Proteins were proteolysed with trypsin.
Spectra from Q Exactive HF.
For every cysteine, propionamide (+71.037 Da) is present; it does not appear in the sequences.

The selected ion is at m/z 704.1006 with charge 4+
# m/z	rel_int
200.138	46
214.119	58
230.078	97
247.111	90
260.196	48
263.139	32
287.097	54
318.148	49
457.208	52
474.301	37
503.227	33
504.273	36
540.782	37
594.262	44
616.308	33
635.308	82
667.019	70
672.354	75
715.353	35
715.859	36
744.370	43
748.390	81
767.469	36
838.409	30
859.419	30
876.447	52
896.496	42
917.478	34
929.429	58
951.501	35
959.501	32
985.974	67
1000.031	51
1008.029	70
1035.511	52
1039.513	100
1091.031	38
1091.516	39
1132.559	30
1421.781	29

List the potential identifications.
VM(+15.99)AAGGLQVLGHMHQEVYQIMDEIK (prob. 99%)

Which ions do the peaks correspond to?
247.111 → b2
260.196 → y2
263.139 → internal VY
318.148 → b3
503.227 → b6
616.308 → b7
635.308 → y5
744.370 → b8
748.390 → y6
838.409 → b16(2+)
859.419 → y7-17
876.447 → y7
929.429 → y15(2+)
985.974 → y16(2+)
1035.511 → y17(2+)
1039.513 → y8
1091.031 → y18-17(2+)

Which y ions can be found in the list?
y2, y5, y6, y7, y8, y15, y16 and y17.